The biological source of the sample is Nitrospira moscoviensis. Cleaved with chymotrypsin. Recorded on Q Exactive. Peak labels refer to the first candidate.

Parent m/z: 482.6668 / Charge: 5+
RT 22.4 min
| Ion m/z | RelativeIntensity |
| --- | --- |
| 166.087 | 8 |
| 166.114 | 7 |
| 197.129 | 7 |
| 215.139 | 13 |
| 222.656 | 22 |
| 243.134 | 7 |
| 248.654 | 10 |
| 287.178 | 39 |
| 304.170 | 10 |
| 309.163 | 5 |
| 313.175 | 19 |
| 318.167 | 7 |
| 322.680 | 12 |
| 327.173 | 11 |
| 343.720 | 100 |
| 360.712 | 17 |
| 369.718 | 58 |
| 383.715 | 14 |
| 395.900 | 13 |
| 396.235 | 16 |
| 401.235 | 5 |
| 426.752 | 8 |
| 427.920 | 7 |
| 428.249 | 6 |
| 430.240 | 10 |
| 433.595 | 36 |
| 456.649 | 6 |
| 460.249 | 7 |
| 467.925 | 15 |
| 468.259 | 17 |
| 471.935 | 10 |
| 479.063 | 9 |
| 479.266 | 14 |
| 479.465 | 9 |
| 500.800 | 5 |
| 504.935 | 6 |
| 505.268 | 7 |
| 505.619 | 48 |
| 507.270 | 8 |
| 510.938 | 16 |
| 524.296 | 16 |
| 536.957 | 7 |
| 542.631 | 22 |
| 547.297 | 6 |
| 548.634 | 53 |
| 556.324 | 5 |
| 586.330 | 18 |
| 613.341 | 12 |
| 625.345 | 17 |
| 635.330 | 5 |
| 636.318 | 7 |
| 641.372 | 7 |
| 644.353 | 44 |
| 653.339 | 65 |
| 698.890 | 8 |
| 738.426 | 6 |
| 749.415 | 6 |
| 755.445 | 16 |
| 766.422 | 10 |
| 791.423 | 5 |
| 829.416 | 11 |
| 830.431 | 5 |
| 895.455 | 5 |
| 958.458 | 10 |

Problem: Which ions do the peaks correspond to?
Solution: 343.72 (y5++), 653.34 (b6+), 548.63 (y14+++), 505.62 (y13+++), 287.18 (y4++), 433.60 (y11+++), 222.66 (y3++), 586.33 (y15+++), 625.35 (a6+), 396.24 (b3+), 524.30 (b5+), 383.72 (b7++), 479.27 (prec-NH3^5), 215.14 (int. EL-CO), 327.17 (b6++), 766.42 (b7+), 471.94 (y12+++), 479.47 (prec-NH3^5 isotope), 479.06 (prec-H2O^5), 698.89 (y12-NH3++), 507.27 (b5-NH3+), 243.13 (int. EL), 641.37 (y11-NH3++), 536.96 (b15+++), 318.17 (b6-H2O++), 636.32 (b6-NH3+), 749.42 (y13-NH3++), 428.25 (int. AKDL), 738.43 (a7+), 500.80 (y8++), 635.33 (b6-H2O+), 401.24 (y6++), 556.32 (y4-NH3+)

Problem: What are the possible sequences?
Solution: (-17.03)-QKRAGELETDAARAKDLERRL
Probability: 99%